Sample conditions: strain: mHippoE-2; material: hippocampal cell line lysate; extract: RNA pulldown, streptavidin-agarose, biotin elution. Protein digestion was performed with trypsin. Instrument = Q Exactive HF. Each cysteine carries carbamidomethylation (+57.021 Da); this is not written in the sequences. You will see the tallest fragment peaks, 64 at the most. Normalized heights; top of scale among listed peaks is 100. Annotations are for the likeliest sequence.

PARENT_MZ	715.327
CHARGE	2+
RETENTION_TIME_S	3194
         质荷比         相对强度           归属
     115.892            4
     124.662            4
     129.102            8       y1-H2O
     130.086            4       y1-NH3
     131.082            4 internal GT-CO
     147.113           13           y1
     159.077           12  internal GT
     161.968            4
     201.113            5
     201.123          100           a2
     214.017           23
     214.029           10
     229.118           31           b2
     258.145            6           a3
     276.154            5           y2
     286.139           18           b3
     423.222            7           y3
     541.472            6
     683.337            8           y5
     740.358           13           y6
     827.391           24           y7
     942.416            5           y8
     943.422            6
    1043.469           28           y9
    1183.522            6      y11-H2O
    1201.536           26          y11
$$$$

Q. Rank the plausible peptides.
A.
1. DLGTTDSGPYFEK (confident)

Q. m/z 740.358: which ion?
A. m/z 740.358: y6, the last 6 residues (GPYFEK), charge 1+.